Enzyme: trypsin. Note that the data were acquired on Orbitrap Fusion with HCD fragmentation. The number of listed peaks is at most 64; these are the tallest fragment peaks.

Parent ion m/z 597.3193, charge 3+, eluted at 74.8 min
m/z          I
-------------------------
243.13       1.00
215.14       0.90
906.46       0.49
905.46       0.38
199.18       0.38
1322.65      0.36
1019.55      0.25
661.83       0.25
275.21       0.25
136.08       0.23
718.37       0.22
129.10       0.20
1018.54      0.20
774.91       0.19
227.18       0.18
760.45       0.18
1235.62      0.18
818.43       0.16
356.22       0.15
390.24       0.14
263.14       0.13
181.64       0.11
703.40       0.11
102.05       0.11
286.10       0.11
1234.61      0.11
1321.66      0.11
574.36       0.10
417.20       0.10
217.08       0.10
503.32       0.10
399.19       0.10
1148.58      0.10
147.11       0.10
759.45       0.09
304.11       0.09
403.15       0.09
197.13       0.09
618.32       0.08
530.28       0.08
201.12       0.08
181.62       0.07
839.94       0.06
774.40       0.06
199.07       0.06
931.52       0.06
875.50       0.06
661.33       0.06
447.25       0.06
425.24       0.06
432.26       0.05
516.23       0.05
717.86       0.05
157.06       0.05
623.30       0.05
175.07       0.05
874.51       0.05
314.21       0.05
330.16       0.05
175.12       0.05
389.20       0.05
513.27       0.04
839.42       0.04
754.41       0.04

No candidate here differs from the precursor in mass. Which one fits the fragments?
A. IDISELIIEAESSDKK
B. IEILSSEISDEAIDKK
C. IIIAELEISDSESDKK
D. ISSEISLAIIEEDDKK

B
The counts of b and y ions that match are 3 for A, 16 for B, 4 for C and 6 for D.

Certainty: 0.99
Peak identities: [(243.13, "b2"), (215.14, "a2"), (905.46, "y8"), (199.18, "internal IL-CO"), (1019.55, "y9 13C"), (275.21, "y2"), (129.10, "y1-H2O"), (1018.54, "y9"), (227.18, "internal IL"), (818.43, "y7"), (356.22, "b3"), (390.24, "y3"), (703.40, "y6"), (102.05, "immonium E"), (286.10, "internal SSE-H2O"), (1234.61, "y11"), (1321.66, "y12"), (574.36, "y5"), (417.20, "internal LSSE"), (217.08, "internal SE"), (503.32, "y4"), (147.11, "y1"), (304.11, "internal SSE"), (403.15, "internal SDEA"), (201.12, "internal LS"), (774.40, "y14++"), (199.07, "internal SE-H2O"), (661.33, "y12++"), (717.86, "y13++"), (157.06, "internal SS-H2O"), (175.07, "internal SS"), (314.21, "internal ILS"), (330.16, "internal SEI")]